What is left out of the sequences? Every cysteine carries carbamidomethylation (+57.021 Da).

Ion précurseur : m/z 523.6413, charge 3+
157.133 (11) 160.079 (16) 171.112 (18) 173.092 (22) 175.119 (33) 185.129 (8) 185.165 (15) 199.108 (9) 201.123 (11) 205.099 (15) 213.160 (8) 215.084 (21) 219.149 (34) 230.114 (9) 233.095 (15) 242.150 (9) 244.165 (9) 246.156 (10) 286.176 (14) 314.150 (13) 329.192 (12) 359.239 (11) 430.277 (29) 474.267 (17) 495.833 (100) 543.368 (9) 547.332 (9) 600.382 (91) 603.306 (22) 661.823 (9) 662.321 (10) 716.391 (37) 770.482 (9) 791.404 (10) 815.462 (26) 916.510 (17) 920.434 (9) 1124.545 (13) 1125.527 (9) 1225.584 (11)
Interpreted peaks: 175.119 [y(1) +R], 246.156 [y(2) +A], 359.239 [y(3) +I], 430.277 [y(4) +A], 600.382 [y(6) +GL], 770.482 [y(8) +GI], 173.092 [b(2) +TA], 286.176 [b(3) +I], 230.114 [int(TGA)], 242.150 [int(GLA)]
Peptide candidates:
1. TAIVTGAANGIGLAIAR	99%
Formula: C68H121N21O21
Theoretical neutral mass: 1567.9046 Da
Backbone bonds with an ion: 8 of 16
Taxon: Ruegeria pomeroyi

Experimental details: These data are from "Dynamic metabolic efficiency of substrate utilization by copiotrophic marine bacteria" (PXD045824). Species in the dataset: Alteromonas macleodii and Ruegeria pomeroyi DSS-3. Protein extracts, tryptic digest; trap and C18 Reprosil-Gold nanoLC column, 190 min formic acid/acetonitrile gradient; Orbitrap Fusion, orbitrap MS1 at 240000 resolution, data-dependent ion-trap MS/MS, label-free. Experimental condition: strain: DSS-3; material: cells; medium: acetate. Proteolysis was carried out with trypsin. Measured on Orbitrap Fusion.